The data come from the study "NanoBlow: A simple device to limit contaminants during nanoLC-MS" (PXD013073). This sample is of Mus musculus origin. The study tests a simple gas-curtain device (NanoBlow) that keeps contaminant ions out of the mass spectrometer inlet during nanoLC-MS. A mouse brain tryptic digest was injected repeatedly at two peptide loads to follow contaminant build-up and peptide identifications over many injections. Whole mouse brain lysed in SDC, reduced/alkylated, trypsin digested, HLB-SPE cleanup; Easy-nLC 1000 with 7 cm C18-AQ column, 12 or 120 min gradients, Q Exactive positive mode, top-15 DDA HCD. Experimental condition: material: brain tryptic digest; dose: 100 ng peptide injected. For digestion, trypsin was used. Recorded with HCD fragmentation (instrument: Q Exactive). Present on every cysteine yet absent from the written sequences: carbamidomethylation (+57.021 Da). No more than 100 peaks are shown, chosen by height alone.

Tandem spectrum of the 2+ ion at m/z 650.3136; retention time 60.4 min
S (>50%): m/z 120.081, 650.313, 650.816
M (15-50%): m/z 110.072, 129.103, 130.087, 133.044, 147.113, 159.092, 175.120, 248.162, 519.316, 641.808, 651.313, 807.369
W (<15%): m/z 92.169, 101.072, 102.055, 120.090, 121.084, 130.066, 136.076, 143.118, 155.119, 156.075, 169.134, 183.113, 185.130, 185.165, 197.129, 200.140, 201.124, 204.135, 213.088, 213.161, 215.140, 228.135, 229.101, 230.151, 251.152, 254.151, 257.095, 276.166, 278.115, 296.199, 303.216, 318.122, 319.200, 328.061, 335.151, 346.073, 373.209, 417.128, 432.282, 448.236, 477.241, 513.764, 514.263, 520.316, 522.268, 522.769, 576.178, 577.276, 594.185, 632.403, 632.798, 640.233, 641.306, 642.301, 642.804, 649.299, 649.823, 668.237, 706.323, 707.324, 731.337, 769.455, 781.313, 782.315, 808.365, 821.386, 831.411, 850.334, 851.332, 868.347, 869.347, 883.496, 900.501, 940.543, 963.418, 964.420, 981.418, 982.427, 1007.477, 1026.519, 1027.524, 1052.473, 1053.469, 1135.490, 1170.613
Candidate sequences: unassigned